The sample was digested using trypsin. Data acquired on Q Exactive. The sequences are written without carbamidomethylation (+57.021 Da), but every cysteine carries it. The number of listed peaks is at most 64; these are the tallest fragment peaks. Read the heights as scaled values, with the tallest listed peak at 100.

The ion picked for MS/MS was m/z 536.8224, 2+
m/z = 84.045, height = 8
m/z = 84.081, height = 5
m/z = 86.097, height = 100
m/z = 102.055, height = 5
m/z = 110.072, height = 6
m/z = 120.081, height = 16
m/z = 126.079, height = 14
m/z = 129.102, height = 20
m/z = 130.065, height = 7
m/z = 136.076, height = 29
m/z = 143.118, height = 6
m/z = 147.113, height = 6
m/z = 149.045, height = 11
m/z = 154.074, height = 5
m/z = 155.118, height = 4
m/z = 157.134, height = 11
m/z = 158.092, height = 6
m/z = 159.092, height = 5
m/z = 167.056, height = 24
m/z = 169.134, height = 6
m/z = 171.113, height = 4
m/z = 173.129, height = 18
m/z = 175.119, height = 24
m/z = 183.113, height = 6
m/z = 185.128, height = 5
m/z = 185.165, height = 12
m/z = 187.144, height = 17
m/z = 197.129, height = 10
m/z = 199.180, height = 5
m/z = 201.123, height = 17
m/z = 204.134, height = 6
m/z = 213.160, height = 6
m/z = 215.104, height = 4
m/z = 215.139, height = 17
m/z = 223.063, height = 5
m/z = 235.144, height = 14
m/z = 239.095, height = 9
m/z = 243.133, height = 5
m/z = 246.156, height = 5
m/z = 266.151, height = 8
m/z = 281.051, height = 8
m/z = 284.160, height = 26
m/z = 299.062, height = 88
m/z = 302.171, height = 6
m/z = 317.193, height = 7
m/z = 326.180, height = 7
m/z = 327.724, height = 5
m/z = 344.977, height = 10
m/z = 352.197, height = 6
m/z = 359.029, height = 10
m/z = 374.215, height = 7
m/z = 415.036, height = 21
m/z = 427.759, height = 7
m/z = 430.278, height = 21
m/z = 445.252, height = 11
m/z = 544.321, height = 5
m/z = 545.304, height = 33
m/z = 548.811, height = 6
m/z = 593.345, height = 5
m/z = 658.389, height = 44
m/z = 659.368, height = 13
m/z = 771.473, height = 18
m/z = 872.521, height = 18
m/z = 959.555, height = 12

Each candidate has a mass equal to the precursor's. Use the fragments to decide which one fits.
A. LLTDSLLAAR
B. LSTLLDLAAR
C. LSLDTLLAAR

Answer: B
Matched b and y fragment ions: 5 for A, 11 for B and 7 for C.

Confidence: high
Assignments:
m/z 175.119: y1
m/z 246.156: y2
m/z 317.193: y3
m/z 430.278: y4
m/z 545.304: y5
m/z 658.389: y6
m/z 771.473: y7
m/z 872.521: y8
m/z 959.555: y9
m/z 201.123: b2
m/z 302.171: b3
m/z 158.092: y1-17
m/z 427.759: y8-18^2
m/z 183.113: b2-18
m/z 284.160: b3-18
m/z 173.129: a2
m/z 157.134: int. LA-28
m/z 185.128: int. LA
m/z 187.144: int. TL-28
m/z 197.129: int. TL-18
m/z 215.139: int. TL
m/z 86.097: immonium L/I